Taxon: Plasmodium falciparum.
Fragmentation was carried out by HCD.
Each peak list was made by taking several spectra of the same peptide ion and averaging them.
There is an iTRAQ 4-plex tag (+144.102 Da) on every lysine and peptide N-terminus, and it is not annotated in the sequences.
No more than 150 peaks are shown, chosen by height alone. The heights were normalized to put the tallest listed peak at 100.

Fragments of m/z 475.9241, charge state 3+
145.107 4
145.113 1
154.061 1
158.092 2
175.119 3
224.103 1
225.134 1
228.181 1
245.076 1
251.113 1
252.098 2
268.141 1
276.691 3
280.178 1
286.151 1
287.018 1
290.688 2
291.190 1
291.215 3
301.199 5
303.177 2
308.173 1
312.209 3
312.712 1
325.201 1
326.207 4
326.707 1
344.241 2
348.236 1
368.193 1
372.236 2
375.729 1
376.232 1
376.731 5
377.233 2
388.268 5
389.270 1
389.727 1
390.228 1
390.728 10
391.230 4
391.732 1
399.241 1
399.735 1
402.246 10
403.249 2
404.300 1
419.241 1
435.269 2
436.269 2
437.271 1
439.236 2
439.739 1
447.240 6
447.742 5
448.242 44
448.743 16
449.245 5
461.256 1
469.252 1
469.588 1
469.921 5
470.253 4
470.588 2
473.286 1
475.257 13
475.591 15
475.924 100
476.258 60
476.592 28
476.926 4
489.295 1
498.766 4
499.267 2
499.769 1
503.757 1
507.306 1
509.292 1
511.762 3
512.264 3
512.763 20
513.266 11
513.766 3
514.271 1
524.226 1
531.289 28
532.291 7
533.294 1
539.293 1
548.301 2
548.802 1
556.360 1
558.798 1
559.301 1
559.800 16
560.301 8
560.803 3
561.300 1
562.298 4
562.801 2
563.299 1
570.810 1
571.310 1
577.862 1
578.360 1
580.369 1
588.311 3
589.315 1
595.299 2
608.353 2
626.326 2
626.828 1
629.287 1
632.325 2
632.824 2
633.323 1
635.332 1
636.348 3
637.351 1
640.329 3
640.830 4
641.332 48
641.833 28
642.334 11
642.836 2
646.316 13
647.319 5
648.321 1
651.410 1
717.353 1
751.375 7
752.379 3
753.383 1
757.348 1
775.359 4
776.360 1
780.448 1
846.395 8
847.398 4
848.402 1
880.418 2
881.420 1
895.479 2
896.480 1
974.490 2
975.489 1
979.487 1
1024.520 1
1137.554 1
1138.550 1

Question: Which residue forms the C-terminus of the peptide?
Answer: Arginine [R].

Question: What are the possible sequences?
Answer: {"YKAEDEVQR": "high, 99%"}

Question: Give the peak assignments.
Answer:
intact tag	145.107
y1-NH3	158.092
y1	175.119
int. ED	245.076
a1	280.178
y2-NH3	286.151
b2++	290.688
b2++ iso1	291.190
y2	303.177
b1	308.173
b3++	326.207
b3++ iso1	326.707
int. KA	344.241
b4++	390.728
b4++ iso1	391.230
b4++ iso2	391.732
y3	402.246
y3 iso1	403.249
b5-H2O++	439.236
b5-H2O++ iso1	439.739
b5++	448.242
b5++ iso1	448.743
b5++ iso2	449.245
precursor-H2O+++	469.921
precursor-H2O+++ iso1	470.253
precursor-H2O+++ iso2	470.588
int. KAE	473.286
precursor+++	475.924
precursor+++ iso1	476.258
precursor+++ iso2	476.592
precursor+++ iso3	476.926
b6-H2O++	503.757
b6++	512.763
b6++ iso1	513.266
b6++ iso2	513.766
b6++ iso3	514.271
y4	531.289
y4 iso1	532.291
y4 iso2	533.294
y8++	559.800
y8++ iso1	560.301
y8++ iso2	560.803
y8++ iso3	561.300
b7++	562.298
b7++ iso1	562.801
b7++ iso2	563.299
b2	580.369
int. KAED	588.311
int. KAED iso1	589.315
b8++	626.326
b8++ iso1	626.828
y5-NH3	629.287
y5	646.316
y5 iso1	647.319
y5 iso2	648.321
b3	651.410
y6-H2O	757.348
y6	775.359
y6 iso1	776.360
b4	780.448
y7	846.395
y7 iso1	847.398
y7 iso2	848.402
b5	895.479
b5 iso1	896.480
b6	1024.520

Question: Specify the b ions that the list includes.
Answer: b1, b2, b3, b4, b5, b6, b7 and b8.

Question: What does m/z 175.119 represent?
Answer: The identity of the m/z 175.119 peak is y1: the last residue (R), charge 1+.

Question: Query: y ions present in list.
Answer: y1, y2, y3, y4, y5, y6, y7 and y8.